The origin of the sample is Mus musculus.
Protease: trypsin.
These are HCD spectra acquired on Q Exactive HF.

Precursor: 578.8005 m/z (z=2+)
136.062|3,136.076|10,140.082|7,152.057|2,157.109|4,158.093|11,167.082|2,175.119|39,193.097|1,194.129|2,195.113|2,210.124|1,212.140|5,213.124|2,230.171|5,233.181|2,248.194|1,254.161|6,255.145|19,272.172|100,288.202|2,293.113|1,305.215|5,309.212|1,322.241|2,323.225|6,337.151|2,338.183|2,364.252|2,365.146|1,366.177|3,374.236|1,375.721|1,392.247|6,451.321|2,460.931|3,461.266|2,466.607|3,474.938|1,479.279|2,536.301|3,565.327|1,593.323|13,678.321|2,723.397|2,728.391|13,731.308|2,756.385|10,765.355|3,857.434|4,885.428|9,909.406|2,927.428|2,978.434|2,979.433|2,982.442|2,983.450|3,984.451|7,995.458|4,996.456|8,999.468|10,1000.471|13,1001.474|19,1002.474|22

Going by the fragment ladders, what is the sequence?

Precursor: m/z 578.8005; charge: 2+; neutral mass: 1155.586 Da.

Here is the y series, read from the C-terminus and starting from water plus a proton (19.018):
y1 175.119: +156.101 = R
y2 272.172: +97.053 = P
y? 678.321: +406.149 = an unresolved gap
y? 765.355: +87.034 = S
The last y ion falls 391.24 short of MH+, which corresponds to S with the terminal +304.21

We read the b series from the N-terminus, starting from a proton (1.007):
b1 392.247: +391.240 = S with the terminal +304.21
b2 479.279: +87.032 = S
b3 536.301: +57.022 = G
b4 593.323: +57.022 = G
b5 756.385: +163.062 = Y
b6 885.428: +129.043 = E
Subtract the last b ion from the whole peptide (MH+, less water): 253.16 = a gap that fits P + R (order open)

With a calculated mass of 1155.584 Da, (tmtpro)-SSGGYEPR is the matched peptide.

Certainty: 99%
Assigned peaks: Imm-Y 136.076, y1-H2O 157.109, y1-NH3 158.093, y1 175.119, y2-H2O 254.161, y2-NH3 255.145, y2 272.172, internal YE 293.113, intact tag 305.215, a1 364.252, internal SGGY 365.146, b1 392.247, b2-H2O 461.266, b2 479.279, b3 536.301, a4 565.327, b4 593.323, y6 678.321, a5 728.391, b5 756.385, y7 765.355, a6 857.434, b6 885.428